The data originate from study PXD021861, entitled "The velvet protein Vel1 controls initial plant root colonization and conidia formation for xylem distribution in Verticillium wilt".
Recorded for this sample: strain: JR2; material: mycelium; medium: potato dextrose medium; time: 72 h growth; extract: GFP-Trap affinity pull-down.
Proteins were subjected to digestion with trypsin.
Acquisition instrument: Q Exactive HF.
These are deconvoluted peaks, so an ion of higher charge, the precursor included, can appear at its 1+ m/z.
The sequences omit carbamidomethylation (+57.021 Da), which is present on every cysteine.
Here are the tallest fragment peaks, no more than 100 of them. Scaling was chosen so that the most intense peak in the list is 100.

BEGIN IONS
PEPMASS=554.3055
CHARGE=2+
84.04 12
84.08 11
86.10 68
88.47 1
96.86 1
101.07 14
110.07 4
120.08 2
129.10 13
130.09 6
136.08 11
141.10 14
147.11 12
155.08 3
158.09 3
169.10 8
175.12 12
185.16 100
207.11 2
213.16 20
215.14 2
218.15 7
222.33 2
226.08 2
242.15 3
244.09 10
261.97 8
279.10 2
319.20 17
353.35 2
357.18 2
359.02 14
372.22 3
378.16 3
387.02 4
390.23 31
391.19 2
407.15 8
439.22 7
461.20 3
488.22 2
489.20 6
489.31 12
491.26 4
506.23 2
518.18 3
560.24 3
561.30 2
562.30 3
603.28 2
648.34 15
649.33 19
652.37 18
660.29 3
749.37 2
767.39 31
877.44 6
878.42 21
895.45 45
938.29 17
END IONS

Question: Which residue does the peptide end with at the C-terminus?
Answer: Lysine, K.

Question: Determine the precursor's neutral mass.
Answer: That works out to 1106.596 Da: (m/z − 1.00728) × 2.

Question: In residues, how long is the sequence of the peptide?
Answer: A total of 10 residues.

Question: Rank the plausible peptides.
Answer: VIQDYVATAK
Posterior probability: 99%

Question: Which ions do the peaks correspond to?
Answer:
m/z 147.11: y1 +K
m/z 218.15: y2 +A
m/z 319.20: y3 +T
m/z 390.23: y4 +A
m/z 489.31: y5 +V
m/z 652.37: y6 +Y
m/z 767.39: y7 +D
m/z 895.45: y8 +Q
m/z 213.16: b2 +VI
m/z 129.10: y1-18
m/z 130.09: y1-17
m/z 372.22: y4-18
m/z 877.44: y8-18
m/z 878.42: y8-17
m/z 439.22: b4-17
m/z 185.16: a2
m/z 242.15: int(IQ)
m/z 244.09: int(QD)
m/z 279.10: int(DY)
m/z 357.18: int(IQD)
m/z 378.16: int(DYV)
m/z 407.15: int(QDY)
m/z 84.04: immonium Q-17
m/z 84.08: immonium K-17
m/z 86.10: immonium L/I
m/z 101.07: immonium Q
m/z 136.08: immonium Y